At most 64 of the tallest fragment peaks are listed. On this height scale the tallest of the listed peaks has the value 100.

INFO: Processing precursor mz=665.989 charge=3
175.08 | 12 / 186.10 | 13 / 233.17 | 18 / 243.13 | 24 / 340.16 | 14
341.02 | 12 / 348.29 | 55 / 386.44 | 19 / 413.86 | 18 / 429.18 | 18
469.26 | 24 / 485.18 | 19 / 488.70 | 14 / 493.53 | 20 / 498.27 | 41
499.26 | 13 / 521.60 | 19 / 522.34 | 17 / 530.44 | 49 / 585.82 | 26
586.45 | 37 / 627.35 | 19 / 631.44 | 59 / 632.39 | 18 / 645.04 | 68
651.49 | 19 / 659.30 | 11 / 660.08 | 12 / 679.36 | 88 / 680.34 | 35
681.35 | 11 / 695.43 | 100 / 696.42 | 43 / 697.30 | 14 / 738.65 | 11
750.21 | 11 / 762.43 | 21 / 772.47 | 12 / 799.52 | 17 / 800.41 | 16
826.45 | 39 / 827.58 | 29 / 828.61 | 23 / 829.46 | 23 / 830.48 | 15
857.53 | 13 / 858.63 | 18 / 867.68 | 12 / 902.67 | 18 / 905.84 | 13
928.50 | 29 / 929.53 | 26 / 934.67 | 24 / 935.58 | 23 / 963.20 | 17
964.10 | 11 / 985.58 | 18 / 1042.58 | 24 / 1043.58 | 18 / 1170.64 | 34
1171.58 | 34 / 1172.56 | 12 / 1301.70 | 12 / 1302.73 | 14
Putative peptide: AGGGVRPGFEGGQMPLYM(ox)R
Confidence: toss-up
Close rivals: AGGGVRPGFEGGQM(ox)PLYMR [long shot]
The doubt is over which residue is modified.
Protein: Large ribosomal subunit protein uL15 (rplO, B8I7Z8) | Protein positions: 42-60 | Neutral mass: 1994.945 Da
Annotated peaks for the leading candidate:
* 175.08 = y1
* 186.10 = b3
* 243.13 = b4
* 348.29 = y5^2
* 413.86 = y6^2
* 485.18 = y3
* 493.53 = b11^2
* 498.27 = b6
* 499.26 = b6+i
* 585.82 = b13^2
* 651.49 = b14^2
* 660.08 = precursor-18^3
* 695.43 = y5
* 696.42 = y5+i
* 750.21 = y13^2
* 799.52 = b9
* 826.45 = y6
* 902.67 = b18-18^2
* 928.50 = b10
* 934.67 = y17^2
* 963.20 = y18^2
* 985.58 = b11
* 1042.58 = b12
* 1043.58 = b12+i
* 1170.64 = b13
* 1301.70 = b14

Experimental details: Conditions of this sample: organism: Ruminiclostridium cellulolyticum + Desulfovibrio vulgaris + Methanospirillum hungatei + Methanosaeta concilii; strain: H10 + Hildenborough + JF-1 + GP6; material: cells (quad-culture cell pellet); medium: modified VM medium with 10 g/L cellulose. The protease used was trypsin. Instrument = LTQ Orbitrap Elite; fragmentation = HCD. Fragments were measured at unit resolution, so match them within 0.5 m/z.